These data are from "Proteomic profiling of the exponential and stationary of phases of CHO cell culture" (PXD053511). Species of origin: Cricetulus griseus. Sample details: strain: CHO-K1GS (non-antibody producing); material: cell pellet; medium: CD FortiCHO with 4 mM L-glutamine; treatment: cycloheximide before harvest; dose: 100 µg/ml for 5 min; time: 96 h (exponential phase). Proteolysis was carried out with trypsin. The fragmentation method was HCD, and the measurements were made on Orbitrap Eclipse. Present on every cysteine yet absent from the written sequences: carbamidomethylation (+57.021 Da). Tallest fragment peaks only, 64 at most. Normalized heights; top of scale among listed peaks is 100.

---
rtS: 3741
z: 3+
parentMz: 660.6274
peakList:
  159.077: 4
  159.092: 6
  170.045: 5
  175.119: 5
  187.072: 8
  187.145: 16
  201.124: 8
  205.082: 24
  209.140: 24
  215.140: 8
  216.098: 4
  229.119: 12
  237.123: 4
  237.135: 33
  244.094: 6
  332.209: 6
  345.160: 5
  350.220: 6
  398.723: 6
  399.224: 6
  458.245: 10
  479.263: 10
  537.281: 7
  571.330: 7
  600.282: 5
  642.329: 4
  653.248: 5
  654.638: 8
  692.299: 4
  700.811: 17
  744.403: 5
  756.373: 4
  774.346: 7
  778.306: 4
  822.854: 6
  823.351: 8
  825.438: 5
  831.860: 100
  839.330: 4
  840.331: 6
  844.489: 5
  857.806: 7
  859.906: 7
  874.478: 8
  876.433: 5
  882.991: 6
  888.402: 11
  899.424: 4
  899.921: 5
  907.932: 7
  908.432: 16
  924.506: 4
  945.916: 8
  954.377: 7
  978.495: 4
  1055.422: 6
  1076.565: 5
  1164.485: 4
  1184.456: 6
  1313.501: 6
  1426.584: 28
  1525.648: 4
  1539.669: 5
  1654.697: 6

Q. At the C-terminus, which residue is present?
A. Alanine, symbol A.

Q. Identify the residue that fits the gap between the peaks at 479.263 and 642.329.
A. With a residue mass of 163.063, tyrosine (Y) matches the gap of 163.066.

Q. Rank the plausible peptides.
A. HVLEYNEERDDFDLDA
Estimated probability: 0.99
Other contenders: none

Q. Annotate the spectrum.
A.
831.860 b(13)++
237.135 b(2)
205.082 y(2)
209.140 a(2)
700.811 b(11)++
229.119 internal DL
888.402 b(14)++
479.263 b(4)
945.916 b(15)++
823.351 b(13)-NH3++
201.124 internal DL-CO
187.072 y(2)-H2O
774.346 b(12)++
332.209 b(3)-H2O
822.854 b(13)-H2O++
350.220 b(3)
244.094 internal NE
216.098 internal NE-CO
642.329 b(5)
692.299 b(11)-NH3++
756.373 b(6)

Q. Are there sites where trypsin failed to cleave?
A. Yes, 1; the enzyme did not cut after R9.